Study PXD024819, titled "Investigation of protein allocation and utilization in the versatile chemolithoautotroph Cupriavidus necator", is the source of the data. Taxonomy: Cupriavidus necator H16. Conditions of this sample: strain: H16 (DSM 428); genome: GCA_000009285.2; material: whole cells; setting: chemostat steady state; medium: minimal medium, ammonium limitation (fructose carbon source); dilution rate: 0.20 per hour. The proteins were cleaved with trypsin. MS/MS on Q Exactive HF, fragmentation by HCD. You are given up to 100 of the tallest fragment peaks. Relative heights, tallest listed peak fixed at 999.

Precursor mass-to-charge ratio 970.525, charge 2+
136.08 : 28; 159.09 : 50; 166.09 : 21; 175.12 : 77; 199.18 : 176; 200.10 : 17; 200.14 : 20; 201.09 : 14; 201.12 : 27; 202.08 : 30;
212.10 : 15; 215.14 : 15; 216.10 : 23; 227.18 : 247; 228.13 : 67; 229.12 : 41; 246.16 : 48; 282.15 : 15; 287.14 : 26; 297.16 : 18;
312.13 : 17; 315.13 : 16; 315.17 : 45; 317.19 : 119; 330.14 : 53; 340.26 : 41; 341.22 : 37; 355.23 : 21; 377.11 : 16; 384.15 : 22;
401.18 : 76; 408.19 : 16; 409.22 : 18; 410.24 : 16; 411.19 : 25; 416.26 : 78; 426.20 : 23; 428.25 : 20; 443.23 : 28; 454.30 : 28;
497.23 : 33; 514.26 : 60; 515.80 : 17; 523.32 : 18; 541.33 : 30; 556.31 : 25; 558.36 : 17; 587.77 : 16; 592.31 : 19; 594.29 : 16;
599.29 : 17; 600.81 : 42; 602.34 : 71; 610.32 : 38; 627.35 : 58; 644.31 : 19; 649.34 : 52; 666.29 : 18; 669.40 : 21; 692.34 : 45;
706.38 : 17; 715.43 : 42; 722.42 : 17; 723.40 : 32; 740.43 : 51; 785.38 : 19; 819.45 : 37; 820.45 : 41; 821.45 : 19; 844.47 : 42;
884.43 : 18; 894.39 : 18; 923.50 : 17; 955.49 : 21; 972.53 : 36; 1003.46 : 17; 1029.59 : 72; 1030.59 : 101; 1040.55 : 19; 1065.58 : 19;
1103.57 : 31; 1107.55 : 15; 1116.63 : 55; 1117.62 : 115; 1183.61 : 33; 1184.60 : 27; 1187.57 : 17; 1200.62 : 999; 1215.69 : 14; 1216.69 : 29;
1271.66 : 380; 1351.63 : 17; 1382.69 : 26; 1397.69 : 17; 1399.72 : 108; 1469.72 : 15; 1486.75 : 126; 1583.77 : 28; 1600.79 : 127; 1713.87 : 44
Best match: IIINSQAPMQELWVAAR (confidence 0.99)
PTMs: none
Molecular formula: C87H142N24O24S
Share of listed intensity explained: 71%
Backbone bonds with an ion: 15 of 16
Protein: Iron-sulfur cluster assembly protein CyaY (cyaY, Q0K661)
Location: 54-70
Neutral mass: 1939.035 Da
Ion assignments:
| m/z | ion |
|---|---|
| 159.09 | imm(W) |
| 175.12 | y1 |
| 199.18 | a2 |
| 200.10 | int(QA) |
| 200.14 | int(IN-CO) |
| 202.08 | int(NS) |
| 216.10 | int(SQ) |
| 227.18 | b2 |
| 228.13 | int(IN) |
| 246.16 | y2 |
| 287.14 | int(SQA) |
| 297.16 | int(QAP) |
| 312.13 | int(NSQ-H2O) |
| 315.17 | int(INS) |
| 317.19 | y3 |
| 330.14 | int(NSQ) |
| 340.26 | b3 |
| 341.22 | int(IIN) |
| 401.18 | int(NSQA) |
| 416.26 | y4 |
| 428.25 | int(IINS) |
| 443.23 | int(INSQ) |
| 454.30 | b4 |
| 523.32 | b5-H2O |
| 541.33 | b5 |
| 599.29 | int(PMQEL) |
| 600.81 | y10²⁺ |
| 602.34 | y5 |
| 669.40 | b6 |
| 715.43 | y6 |
| 722.42 | b7-H2O |
| 723.40 | b7-NH3 |
| 740.43 | b7 |
| 820.45 | b8-NH3 |
| 844.47 | y7 |
| 972.53 | y8 |
| 1103.57 | y9 |
| 1200.62 | y10 |
| 1271.66 | y11 |
| 1382.69 | y12-NH3 |
| 1399.72 | y12 |
| 1469.72 | y13-NH3 |
| 1486.75 | y13 |
| 1583.77 | y14-NH3 |
| 1600.79 | y14 |
| 1713.87 | y15 |